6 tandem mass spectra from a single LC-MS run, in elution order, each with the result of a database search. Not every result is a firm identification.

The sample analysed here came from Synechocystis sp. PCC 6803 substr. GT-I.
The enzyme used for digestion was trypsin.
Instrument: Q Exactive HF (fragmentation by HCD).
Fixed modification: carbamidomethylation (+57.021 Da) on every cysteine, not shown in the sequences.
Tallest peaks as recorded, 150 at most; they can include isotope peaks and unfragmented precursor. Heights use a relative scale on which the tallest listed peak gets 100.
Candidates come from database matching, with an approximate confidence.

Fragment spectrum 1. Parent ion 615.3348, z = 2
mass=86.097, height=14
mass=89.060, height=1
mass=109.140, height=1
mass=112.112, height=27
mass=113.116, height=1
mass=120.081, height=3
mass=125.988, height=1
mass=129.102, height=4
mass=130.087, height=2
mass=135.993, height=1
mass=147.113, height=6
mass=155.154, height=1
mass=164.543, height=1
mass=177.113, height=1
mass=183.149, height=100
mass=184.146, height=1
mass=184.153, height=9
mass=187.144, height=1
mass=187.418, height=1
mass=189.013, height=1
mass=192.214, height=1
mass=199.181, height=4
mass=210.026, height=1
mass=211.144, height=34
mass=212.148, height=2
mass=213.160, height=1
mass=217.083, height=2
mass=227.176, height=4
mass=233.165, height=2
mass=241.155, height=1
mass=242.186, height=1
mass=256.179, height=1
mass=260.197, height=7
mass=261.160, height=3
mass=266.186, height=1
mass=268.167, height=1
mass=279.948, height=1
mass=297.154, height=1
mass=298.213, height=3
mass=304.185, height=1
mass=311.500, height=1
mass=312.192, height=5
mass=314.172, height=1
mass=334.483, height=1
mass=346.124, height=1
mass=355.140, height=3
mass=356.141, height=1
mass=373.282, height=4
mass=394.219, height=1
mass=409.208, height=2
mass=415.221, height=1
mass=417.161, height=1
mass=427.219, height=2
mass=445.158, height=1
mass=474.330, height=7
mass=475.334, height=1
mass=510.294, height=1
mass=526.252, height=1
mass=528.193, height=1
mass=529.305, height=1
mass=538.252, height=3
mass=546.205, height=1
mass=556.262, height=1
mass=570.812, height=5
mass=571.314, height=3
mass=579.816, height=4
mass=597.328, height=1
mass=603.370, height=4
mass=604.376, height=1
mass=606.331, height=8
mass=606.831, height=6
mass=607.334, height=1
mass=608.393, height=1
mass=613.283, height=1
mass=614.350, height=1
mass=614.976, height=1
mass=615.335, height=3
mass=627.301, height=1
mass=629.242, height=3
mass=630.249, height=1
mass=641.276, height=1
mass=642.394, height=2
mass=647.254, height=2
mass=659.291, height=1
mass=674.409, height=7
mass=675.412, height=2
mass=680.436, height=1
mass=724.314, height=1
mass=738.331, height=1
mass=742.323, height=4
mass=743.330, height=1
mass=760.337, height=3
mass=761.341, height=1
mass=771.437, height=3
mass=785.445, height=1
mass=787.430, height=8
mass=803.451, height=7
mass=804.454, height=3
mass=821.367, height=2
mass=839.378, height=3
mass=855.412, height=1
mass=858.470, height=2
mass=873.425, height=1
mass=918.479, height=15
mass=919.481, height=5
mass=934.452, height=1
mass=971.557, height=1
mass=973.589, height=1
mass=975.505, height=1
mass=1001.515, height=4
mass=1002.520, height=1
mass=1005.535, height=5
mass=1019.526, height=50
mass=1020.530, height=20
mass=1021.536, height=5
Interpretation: (+26.02)-ALTDEAETLLK
ID confidence: 45%
Fragment annotation: 183.149 is a2, 1019.526 is y9, 211.144 is b2, 1020.530 is y9 13C, 918.479 is y8, 86.097 is imm(L/I), 184.153 is a2 13C, 606.331 is parent-H2O 2+, 474.330 is y4, 674.409 is y6, 260.197 is y2, 803.451 is y7, 147.113 is y1, 606.831 is parent-H2O 2+ 13C, 919.481 is y8 13C, 312.192 is b3, 1021.536 is y9 13C2, 129.102 is y1-H2O, 603.370 is y5, 227.176 is LL internal, 1001.515 is y9-H2O, 199.181 is LL-CO internal, 373.282 is y3, 804.454 is y7 13C, 615.335 is parent 2+, 839.378 is b8-H2O, 538.252 is b5-H2O, 212.148 is b2 13C, 409.208 is b4-H2O, 675.412 is y6 13C, 130.087 is y1-NH3, 427.219 is b4, 217.083 is TD internal, 607.334 is parent-H2O 2+ 13C2, 1002.520 is y9-H2O 13C, 604.376 is y5 13C, 556.262 is b5, 445.158 is DEAE internal, 417.161 is TDEA internal, 738.331 is b7-H2O, 627.301 is b6, 346.124 is TDE internal, 415.221 is AETL internal, 785.445 is y7-H2O, 242.186 is y2-H2O, 475.334 is y4 13C

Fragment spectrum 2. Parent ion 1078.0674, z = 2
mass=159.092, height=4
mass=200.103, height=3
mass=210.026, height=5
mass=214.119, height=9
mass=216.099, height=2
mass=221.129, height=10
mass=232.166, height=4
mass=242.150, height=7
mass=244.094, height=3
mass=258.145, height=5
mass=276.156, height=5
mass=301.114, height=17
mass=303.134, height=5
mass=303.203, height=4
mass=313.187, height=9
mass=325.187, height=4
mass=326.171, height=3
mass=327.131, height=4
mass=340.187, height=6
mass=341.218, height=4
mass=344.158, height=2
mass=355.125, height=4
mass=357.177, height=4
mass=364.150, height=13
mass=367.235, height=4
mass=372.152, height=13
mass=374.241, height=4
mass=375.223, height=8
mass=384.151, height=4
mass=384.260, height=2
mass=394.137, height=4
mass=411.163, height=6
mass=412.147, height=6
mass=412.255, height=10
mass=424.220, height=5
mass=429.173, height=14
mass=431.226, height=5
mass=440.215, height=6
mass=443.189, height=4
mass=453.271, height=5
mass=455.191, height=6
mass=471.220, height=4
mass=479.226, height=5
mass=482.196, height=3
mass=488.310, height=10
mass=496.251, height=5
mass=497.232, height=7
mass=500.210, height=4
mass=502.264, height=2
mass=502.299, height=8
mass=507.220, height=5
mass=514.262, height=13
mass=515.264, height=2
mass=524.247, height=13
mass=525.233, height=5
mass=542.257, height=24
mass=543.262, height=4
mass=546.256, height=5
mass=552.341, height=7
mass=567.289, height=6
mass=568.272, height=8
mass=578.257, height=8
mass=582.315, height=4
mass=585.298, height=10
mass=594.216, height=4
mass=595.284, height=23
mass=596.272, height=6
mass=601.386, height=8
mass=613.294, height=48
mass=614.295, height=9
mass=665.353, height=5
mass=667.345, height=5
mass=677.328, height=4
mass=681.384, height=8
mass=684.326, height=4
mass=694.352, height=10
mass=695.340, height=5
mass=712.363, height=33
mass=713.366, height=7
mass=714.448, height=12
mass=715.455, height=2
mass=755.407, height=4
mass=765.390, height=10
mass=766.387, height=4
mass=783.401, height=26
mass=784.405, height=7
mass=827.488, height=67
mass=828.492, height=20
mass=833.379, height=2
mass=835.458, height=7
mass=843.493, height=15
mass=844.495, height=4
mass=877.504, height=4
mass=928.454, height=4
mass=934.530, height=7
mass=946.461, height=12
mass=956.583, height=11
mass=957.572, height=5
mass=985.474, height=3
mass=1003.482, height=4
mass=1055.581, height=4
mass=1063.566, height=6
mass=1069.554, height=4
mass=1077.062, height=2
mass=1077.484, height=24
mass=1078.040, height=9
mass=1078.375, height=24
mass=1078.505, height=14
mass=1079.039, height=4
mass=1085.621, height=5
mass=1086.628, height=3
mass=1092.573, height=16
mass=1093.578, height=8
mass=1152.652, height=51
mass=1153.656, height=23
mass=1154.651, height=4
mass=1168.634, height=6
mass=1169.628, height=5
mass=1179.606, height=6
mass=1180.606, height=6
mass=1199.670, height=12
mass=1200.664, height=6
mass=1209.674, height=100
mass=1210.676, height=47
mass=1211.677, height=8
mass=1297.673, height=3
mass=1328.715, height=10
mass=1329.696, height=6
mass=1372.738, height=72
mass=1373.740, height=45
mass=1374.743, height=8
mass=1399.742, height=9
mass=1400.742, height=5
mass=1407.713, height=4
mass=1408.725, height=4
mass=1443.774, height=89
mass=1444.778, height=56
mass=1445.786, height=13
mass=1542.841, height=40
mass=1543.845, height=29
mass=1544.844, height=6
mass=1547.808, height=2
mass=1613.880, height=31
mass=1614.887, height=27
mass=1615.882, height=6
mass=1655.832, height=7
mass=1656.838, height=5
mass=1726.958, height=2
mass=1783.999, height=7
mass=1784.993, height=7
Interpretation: N(+0.98)GQAGLAVAYGPVEPEILVEK
ID confidence: 90%
Mods: deamidation on N1
Precursor mass error: -0.3 ppm
Bonds covered: 13 of 20
Taxon: Synechocystis sp.
Fragment annotation: 1209.674 is y11, 1443.774 is y13, 1372.738 is y12, 827.488 is y7, 1444.778 is y13 13C, 1152.652 is y10, 613.294 is b7, 1210.676 is y11 13C, 1373.740 is y12 13C, 1542.841 is y14, 712.363 is b8, 1613.880 is y15, 1543.845 is y14 13C, 1614.887 is y15 13C, 783.401 is b9, 542.257 is b6, 1153.656 is y10 13C, 595.284 is b7-H2O, 828.492 is y7 13C, 301.114 is b3, 429.173 is b5, 372.152 is b4, 524.247 is b6-H2O, 514.262 is a6, 1445.786 is y13 13C2, 946.461 is b10, 585.298 is a7, 488.310 is y4, 765.390 is b9-H2O, 694.352 is b8-H2O, 313.187 is AGLA internal, 614.295 is b7 13C, 681.384 is PEILVE internal, 1374.743 is y12 13C2, 375.223 is y3, 1211.677 is y11 13C2, 784.405 is b9 13C, 713.366 is b8 13C, 552.341 is PEILV internal, 242.150 is AGL internal, 1784.993 is y17 13C, 1783.999 is y17, 1615.882 is y15 13C2, 1544.844 is y14 13C2, 412.147 is b5-NH3, 411.163 is b5-H2O, 340.187 is PEI internal, 596.272 is b7-NH3, 525.233 is b6-NH3, 276.156 is y2, 258.145 is y2-H2O, 453.271 is PEIL internal, 695.340 is b8-NH3, 665.353 is PVEPEI internal, 766.387 is b9-H2O 13C, 1003.482 is b11, 1154.651 is y10 13C2, 755.407 is a9, 1069.554 is parent-NH3 2+, 355.125 is b4-NH3, 543.262 is b6 13C, 341.218 is GLAV internal, 928.454 is b10-H2O, 985.474 is b11-H2O, 326.171 is PVE internal, 200.103 is QA internal, 344.158 is a4, 1726.958 is y16, 515.264 is a6 13C

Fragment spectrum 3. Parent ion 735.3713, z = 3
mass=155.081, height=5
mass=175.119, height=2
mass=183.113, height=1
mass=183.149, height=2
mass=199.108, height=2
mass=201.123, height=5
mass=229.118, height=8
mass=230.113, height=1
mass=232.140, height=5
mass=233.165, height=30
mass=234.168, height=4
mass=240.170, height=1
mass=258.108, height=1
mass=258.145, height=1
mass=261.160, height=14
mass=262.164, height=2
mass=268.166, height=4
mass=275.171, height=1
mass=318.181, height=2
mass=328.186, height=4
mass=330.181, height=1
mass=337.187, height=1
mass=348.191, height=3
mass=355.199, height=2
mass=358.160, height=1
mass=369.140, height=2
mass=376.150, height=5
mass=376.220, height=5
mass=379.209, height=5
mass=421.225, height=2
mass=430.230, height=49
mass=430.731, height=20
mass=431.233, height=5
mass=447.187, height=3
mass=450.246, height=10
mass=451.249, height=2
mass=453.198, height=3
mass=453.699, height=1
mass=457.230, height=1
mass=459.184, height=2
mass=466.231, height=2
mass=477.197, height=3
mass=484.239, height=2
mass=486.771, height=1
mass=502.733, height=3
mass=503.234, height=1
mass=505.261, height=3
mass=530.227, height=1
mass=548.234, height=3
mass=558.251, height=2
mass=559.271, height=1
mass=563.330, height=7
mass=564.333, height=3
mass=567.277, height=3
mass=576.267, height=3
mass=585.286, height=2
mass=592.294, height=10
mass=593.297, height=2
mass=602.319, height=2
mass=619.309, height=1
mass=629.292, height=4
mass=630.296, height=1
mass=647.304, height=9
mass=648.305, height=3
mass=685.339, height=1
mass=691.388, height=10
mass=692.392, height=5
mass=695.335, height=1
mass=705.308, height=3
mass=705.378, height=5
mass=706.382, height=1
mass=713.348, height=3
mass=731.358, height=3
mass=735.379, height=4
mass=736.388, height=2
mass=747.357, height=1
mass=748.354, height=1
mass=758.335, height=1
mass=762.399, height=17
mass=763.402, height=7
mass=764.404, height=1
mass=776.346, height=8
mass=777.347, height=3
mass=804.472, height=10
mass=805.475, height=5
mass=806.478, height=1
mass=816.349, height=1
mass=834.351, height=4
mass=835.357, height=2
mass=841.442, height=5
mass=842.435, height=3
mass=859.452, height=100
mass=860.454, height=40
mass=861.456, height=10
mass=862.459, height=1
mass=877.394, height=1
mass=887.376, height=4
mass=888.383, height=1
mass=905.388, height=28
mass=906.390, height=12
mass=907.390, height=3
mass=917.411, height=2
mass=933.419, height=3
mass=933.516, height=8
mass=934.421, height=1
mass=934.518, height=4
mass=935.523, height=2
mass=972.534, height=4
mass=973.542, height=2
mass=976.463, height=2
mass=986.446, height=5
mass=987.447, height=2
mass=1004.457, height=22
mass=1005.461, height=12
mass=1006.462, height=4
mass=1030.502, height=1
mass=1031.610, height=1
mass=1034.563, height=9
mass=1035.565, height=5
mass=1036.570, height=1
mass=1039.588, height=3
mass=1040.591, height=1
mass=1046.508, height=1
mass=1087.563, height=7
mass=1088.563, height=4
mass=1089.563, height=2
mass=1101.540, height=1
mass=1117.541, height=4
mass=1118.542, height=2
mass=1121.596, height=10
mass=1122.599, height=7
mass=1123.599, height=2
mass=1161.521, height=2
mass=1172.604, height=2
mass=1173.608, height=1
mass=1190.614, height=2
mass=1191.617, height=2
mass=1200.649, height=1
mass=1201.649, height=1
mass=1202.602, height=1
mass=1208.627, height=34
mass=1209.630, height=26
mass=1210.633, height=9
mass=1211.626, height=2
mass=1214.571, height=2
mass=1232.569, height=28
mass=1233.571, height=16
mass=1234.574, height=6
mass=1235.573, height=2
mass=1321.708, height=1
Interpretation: APYDTVEEVLDIPGLSETQK
ID confidence: 98%
Mods: none
Precursor mass error: +1.1 ppm
Bonds covered: 15 of 19
Taxon: Synechocystis sp.
Fragment annotation: 859.452 is y8, 430.230 is y8 2+, 860.454 is y8 13C, 905.388 is b8, 1232.569 is b11, 1004.457 is b9, 430.731 is y8 2+ 13C, 762.399 is y7, 1233.571 is b11 13C, 1005.461 is b9 13C, 906.390 is b8 13C, 861.456 is y8 13C2, 592.294 is y5, 647.304 is b6, 229.118 is VE internal, 776.346 is b7, 1087.563 is y10, 763.402 is y7 13C, 1234.574 is b11 13C2, 376.150 is PYD internal, 201.123 is TV internal, 986.446 is b9-H2O, 431.233 is y8 2+ 13C2, 155.081 is PG internal, 841.442 is y8-H2O, 376.220 is y3, 705.378 is y6, 629.292 is b6-H2O, 268.166 is IPG internal, 1117.541 is b10, 1088.563 is y10 13C, 328.186 is VLD internal, 887.376 is b8-H2O, 1006.462 is b9 13C2, 972.534 is y9, 907.390 is b8 13C2, 447.187 is b4, 477.197 is PYDT internal, 777.347 is b7 13C, 705.308 is PYDTVE internal, 648.305 is b6 13C, 505.261 is y4, 576.267 is PYDTV internal, 548.234 is b5, 484.239 is PGLSE internal, 585.286 is PGLSET internal, 976.463 is a9, 973.542 is y9 13C, 987.447 is b9-H2O 13C, 1118.542 is b10 13C, 593.297 is y5 13C, 1089.563 is y10 13C2, 1235.573 is b11 13C3, 421.225 is y8-H2O 2+, 355.199 is PGLS internal, 630.296 is b6-H2O 13C, 764.404 is y7 13C2, 275.171 is y2, 758.335 is b7-H2O, 1200.649 is y11, 862.459 is y8 13C3, 706.382 is y6 13C, 183.113 is TV-H2O internal, 258.145 is y2-NH3, 457.230 is VEEV internal, 486.771 is y9 2+, 877.394 is a8, 619.309 is a6, 358.160 is VEE internal, 1201.649 is y11 13C, 888.383 is b8-H2O 13C, 230.113 is TQ internal, 748.354 is a7, 530.227 is b5-H2O

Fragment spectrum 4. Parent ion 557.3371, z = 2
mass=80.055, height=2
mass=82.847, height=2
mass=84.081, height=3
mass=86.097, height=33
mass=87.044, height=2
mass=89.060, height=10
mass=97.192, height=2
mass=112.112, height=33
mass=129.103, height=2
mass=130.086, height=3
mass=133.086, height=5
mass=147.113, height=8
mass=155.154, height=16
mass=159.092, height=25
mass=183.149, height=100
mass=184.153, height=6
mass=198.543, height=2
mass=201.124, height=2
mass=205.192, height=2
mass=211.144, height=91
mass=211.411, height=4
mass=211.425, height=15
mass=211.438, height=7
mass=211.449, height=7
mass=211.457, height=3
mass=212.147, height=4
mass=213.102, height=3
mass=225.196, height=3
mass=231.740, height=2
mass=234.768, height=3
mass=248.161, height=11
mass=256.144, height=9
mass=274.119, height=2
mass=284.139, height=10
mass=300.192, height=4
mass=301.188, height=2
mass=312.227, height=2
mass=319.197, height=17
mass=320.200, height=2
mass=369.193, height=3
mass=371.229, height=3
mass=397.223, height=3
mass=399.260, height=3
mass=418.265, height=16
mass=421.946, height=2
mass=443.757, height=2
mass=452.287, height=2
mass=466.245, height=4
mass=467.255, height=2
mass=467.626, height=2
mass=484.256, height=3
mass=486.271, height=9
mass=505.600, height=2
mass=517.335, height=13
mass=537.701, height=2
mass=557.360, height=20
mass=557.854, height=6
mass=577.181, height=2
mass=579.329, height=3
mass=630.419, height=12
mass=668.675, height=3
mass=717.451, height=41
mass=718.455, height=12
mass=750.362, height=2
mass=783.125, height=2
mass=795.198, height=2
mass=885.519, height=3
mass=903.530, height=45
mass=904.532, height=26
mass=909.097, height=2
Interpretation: (+26.02)-IAWSIVVATK
ID confidence: 85%
Mods: an acetaldehyde adduct on the N-terminus
Precursor mass error: +0.2 ppm
Bonds covered: 8 of 9
Taxon: Synechocystis sp.
Fragment annotation: 183.149 is a2, 211.144 is b2, 903.530 is y8, 717.451 is y7, 86.097 is imm(L/I), 112.112 is a1, 904.532 is y8 13C, 159.092 is imm(W), 319.197 is y3, 418.265 is y4, 517.335 is y5, 718.455 is y7 13C, 630.419 is y6, 248.161 is y2, 486.271 is WSIV internal, 147.113 is y1, 184.153 is a2 13C, 300.192 is SIV internal, 466.245 is b4-H2O, 397.223 is b3, 84.081 is imm(K-NH3), 399.260 is SIVV internal, 885.519 is y8-H2O, 130.086 is y1-NH3, 484.256 is b4, 371.229 is VVAT internal, 579.329 is b5-H2O, 301.188 is y3-H2O, 274.119 is WS internal, 443.757 is y8-NH3 2+, 201.124 is SI internal, 129.103 is y1-H2O, 312.227 is IVV internal, 320.200 is y3 13C

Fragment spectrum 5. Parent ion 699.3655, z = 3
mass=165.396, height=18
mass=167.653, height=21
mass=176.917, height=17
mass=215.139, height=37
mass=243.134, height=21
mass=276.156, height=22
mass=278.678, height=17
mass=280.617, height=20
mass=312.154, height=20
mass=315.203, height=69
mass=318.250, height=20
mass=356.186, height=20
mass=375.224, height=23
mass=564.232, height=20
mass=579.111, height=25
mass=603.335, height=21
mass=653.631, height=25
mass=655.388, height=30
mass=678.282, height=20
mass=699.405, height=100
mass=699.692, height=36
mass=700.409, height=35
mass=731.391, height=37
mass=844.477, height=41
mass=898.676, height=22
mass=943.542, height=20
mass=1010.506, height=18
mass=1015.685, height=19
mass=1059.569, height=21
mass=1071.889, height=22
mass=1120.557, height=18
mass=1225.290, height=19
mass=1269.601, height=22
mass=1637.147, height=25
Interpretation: LESLFLN(+0.98)GYDVLQDLVEK
ID confidence: 90%
Mods: deamidation on N7
Precursor mass error: +1.0 ppm
Bonds covered: 7 of 17
Taxon: Synechocystis sp.
Fragment annotation: 844.477 is y7, 731.391 is y6, 215.139 is a2, 375.224 is y3, 276.156 is y2, 243.134 is b2, 603.335 is y5, 312.154 is b3-H2O, 943.542 is y8

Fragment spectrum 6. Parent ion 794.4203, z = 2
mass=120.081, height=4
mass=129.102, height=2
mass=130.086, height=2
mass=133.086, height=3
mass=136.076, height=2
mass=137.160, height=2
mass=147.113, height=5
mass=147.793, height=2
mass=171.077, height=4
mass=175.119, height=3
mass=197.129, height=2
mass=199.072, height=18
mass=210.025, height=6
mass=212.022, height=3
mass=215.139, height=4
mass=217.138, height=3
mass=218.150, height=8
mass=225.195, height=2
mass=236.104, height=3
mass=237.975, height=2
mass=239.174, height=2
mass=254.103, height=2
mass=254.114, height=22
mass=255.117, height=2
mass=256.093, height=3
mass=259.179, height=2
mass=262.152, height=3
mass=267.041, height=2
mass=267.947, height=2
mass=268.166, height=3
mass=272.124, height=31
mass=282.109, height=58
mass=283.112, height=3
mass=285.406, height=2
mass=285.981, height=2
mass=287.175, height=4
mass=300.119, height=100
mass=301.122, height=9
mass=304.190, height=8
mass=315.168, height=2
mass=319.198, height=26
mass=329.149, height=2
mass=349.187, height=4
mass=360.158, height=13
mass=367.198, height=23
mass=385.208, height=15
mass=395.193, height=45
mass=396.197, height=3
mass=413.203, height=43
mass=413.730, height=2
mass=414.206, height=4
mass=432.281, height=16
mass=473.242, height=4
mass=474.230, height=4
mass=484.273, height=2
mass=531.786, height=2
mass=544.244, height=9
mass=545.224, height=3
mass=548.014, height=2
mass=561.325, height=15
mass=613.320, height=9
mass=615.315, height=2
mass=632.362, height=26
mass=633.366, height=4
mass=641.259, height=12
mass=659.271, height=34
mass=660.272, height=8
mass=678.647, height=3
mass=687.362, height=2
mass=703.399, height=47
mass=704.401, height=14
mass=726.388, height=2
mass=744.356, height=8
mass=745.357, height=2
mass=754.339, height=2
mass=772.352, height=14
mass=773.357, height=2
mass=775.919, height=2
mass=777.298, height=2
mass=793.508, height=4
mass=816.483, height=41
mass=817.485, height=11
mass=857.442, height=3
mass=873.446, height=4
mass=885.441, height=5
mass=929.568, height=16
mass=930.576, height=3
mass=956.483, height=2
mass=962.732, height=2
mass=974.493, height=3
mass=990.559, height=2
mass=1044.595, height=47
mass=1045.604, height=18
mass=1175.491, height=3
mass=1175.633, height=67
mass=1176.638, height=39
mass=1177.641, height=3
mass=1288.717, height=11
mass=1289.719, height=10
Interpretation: (+26.02)-DGTIMDLLAAEITAK
ID confidence: 85%
Mods: an acetaldehyde adduct on the N-terminus
Precursor mass error: +2.2 ppm
Bonds covered: 13 of 14
Taxon: Synechocystis sp.
Fragment annotation: 300.119 is b3, 1175.633 is y11, 282.109 is b3-H2O, 703.399 is y7, 1044.595 is y10, 395.193 is b4-H2O, 413.203 is b4, 816.483 is y8, 1176.638 is y11 13C, 659.271 is b6, 272.124 is a3, 319.198 is y3, 632.362 is y6, 1045.604 is y10 13C, 199.072 is b2, 929.568 is y9, 432.281 is y4, 385.208 is a4, 561.325 is y5, 704.401 is y7 13C, 772.352 is b7, 360.158 is IMD internal, 641.259 is b6-H2O, 1288.717 is y12, 817.485 is y8 13C, 1289.719 is y12 13C, 301.122 is b3 13C, 544.244 is b5, 744.356 is a7, 218.150 is y2, 660.272 is b6 13C, 147.113 is y1, 885.441 is b8, 171.077 is a2, 215.139 is TI internal, 414.206 is b4 13C, 473.242 is IMDL internal, 633.366 is y6 13C, 1177.641 is y11 13C2, 857.442 is a8, 930.576 is y9 13C, 396.197 is b4-H2O 13C, 283.112 is b3-H2O 13C, 754.339 is b7-H2O, 956.483 is b9, 773.357 is b7 13C, 129.102 is y1-H2O, 745.357 is a7 13C, 130.086 is y1-NH3, 197.129 is TI-H2O internal